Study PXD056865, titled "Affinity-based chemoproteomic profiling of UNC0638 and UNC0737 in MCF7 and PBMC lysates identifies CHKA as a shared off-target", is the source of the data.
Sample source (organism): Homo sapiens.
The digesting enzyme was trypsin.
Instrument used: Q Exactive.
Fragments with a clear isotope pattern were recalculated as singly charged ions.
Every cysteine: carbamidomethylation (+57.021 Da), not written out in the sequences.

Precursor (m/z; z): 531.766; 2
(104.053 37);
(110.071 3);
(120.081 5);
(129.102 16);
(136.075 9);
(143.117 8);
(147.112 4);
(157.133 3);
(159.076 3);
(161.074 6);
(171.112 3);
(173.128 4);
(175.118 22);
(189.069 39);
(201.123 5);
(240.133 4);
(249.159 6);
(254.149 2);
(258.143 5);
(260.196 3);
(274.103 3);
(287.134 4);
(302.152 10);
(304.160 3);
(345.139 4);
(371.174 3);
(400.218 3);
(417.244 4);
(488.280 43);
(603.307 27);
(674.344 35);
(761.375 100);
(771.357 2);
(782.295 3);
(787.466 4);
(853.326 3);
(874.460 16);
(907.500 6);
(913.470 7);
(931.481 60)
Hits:
* MGLSADALER (prob. 99%)
Modified residues: none; Calculated monoisotopic mass: 1061.5175 Da; Intensity explained: 87%; Cleavages seen: 9 of 9; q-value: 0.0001; Protein: Protein mono-ADP-ribosyltransferase PARP12 (PARP12, Q9H0J9); Location: 32-41; Taxon: Homo sapiens
Peaks accounted for: 104.053: imm. M, 143.117: int(GL-CO), 159.076: int(SA), 161.074: a2+, 171.112: int(GL), 173.128: int(LS-CO), 175.118: y1+, 189.069: b2+, 201.123: int(LS), 240.133: int(GLS-H2O), 258.143: int(GLS), 274.103: int(SAD), 287.134: y2-NH3+, 302.152: b3+, 304.160: y2+, 345.139: int(SADA), 371.174: b4-H2O+, 400.218: y3-NH3+, 417.244: y3+, 488.280: y4+, 603.307: y5+, 674.344: y6+, 761.375: y7+, 874.460: y8+, 913.470: y9-H2O+, 931.481: y9+